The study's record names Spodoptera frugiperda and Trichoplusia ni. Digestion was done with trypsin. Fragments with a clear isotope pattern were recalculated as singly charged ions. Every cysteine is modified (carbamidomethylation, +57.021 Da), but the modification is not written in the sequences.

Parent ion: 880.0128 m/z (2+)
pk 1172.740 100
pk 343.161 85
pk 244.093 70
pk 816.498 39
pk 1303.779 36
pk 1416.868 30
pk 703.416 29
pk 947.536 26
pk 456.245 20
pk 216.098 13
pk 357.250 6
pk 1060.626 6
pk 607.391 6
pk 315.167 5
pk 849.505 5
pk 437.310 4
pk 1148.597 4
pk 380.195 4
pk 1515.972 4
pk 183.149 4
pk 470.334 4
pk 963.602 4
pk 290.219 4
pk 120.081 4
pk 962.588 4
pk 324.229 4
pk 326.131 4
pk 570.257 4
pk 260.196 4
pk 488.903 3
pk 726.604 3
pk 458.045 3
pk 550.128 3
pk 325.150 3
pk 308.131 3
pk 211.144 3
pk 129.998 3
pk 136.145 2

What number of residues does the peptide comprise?
The peptide is 15 residues long.

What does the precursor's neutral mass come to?
Neutral mass: 1758.011 Da; formula: (m/z − 1.00728) × 2.

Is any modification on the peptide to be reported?
None to report.

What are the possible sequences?
* NEVIMPILLEHLPLK	99%

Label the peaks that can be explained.
183.149 PI-CO internal, 211.144 PI internal, 216.098 a2, 244.093 b2, 260.196 y2, 315.167 a3, 324.229 PIL internal, 325.150 b3-H2O, 326.131 b3-NH3, 343.161 b3, 357.250 y3, 380.195 LEH internal, 437.310 PILL internal, 456.245 b4, 470.334 y4, 570.257 b5-NH3, 607.391 y5, 703.416 PILLEH internal, 1172.740 y10, 1303.779 y11, 1416.868 y12

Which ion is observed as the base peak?
Identity of m/z 1172.740: y10 - the last 10 residues (PILLEHLPLK), charge 1+.

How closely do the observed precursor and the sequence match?
Using the theoretical m/z of 880.0130, one obtains an error of -0.2 ppm.

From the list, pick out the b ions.
b2, b3 and b4.